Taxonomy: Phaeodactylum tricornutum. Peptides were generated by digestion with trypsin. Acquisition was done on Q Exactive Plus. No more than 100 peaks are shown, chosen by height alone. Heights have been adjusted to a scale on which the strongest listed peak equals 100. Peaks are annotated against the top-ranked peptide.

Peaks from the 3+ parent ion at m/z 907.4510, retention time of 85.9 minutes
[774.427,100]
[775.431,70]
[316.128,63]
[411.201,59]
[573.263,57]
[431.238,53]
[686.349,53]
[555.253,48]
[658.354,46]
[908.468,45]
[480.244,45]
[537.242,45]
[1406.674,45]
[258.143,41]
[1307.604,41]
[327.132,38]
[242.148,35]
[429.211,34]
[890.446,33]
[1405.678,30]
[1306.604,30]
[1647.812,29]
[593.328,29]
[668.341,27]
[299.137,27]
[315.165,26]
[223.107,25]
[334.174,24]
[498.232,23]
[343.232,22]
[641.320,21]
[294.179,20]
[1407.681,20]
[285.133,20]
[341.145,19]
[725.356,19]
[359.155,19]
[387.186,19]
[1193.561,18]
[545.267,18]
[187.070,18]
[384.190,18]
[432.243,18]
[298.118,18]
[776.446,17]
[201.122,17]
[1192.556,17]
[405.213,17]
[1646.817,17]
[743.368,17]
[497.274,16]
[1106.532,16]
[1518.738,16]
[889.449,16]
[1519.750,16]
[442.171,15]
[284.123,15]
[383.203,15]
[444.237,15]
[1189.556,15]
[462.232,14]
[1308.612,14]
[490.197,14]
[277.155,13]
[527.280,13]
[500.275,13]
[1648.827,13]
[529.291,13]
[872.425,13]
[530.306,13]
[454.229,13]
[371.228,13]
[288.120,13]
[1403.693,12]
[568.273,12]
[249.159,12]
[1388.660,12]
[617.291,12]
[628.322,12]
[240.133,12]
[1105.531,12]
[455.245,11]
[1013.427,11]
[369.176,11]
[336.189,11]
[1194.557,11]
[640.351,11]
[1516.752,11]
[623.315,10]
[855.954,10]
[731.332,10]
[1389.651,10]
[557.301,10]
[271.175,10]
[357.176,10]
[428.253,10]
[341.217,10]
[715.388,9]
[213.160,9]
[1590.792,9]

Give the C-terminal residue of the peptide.
The residue is lysine (K).

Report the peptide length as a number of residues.
Residues: 24.

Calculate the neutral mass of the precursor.
It is 2719.331 Da, since (m/z − 1.00728) × 3 gives that value.

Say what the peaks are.
  294.179 y2 +FK
  431.238 y3 +H
  530.306 y4 +V
  774.427 y6 +PF
  889.449 y7 +D
  1105.531 y9 +SE
  1192.556 y10 +S
  1306.604 y11 +N
  1405.678 y12 +V
  1518.738 y13 +I
  1646.817 y15 +GA
  359.155 b4
  277.155 y2-NH3
  872.425 y7-NH3
  1388.660 y12-NH3
  284.123 b3-H2O
  341.145 b4-H2O
  454.229 b5-H2O
  617.291 b6-H2O
  242.148 LGA internal
  288.120 TEG internal
  334.174 GLY internal
  341.217 GAIV internal
  405.213 YLGA internal
  490.197 YYY internal
  628.322 PFVHF internal
  432.243 y3 M+1
  775.431 y6 M+1
  1193.561 y10 M+1
  1194.557 y10 M+2
  1307.604 y11 M+1
  1308.612 y11 M+2
  1389.651 y12-NH3 M+1
  1406.674 y12 M+1
  1407.681 y12 M+2
  1519.750 y13 M+1
  1647.812 y15 M+1
  1648.827 y15 M+2

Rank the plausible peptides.
#1 ATEGLYYYLGAIVNSSEDPFVHFK (confident, 99%)

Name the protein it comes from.
Clathrin heavy chain (CHC, B7G4Y3), residues 694 to 717.

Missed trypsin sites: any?
No, none.